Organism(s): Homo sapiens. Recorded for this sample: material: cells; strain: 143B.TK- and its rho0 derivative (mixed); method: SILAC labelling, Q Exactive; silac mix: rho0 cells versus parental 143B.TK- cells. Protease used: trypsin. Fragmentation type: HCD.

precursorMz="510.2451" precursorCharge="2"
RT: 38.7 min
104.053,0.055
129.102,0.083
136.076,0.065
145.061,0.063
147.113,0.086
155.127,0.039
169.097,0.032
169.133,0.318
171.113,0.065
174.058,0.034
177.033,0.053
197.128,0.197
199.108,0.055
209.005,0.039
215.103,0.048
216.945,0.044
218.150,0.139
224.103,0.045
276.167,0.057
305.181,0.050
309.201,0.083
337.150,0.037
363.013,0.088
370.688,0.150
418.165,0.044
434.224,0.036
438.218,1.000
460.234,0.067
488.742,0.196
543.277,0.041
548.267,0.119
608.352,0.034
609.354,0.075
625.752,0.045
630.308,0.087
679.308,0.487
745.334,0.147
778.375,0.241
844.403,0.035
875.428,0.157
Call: [+43.0058]-TPVMNSEAK 0.99
Modifications: carbamylation on the N-terminus
Formula: C41H70N12O16S
Monoisotopic mass: 1018.4753 Da
Mass error: +0.3 ppm
Matched intensity: 64%
Cleavages seen: 7 of 8
Source protein: WD repeat-containing protein 43 (WDR43, Q15061)
Location: 394-402
Protein's organism: Homo sapiens
Interpreted peaks: 104.053 = imm M; 129.102 = y1-H2O; 145.061 = b1; 147.113 = y1; 169.133 = int(PV-CO); 197.128 = int(PV); 218.150 = y2; 224.103 = b2-H2O; 434.224 = y4; 438.218 = y8++; 548.267 = y5; 679.308 = y6; 778.375 = y7; 875.428 = y8